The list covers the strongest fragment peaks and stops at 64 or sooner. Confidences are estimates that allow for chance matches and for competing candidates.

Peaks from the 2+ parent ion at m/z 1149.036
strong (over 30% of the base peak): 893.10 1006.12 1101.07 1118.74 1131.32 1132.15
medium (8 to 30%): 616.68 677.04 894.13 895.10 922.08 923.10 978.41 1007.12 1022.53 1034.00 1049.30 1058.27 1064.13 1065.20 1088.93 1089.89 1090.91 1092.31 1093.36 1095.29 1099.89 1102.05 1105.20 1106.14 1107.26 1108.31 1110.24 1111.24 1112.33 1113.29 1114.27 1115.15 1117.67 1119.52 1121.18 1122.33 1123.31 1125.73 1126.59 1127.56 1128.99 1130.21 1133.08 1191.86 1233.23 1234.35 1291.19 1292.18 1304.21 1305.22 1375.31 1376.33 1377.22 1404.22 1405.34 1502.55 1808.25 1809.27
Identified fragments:
- 978.41: y17^2
Call: LPMFGC(+57.02)TDATQVLAEVQEC(+57.02)K 0.90
Molecular formula: C97H157N25O33S3
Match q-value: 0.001
Order not shown by the fragments: L1-M3, F4-K20

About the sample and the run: Proteins were cut into peptides with trypsin. These are CID spectra. Expect fragment mass errors of up to 0.5 m/z.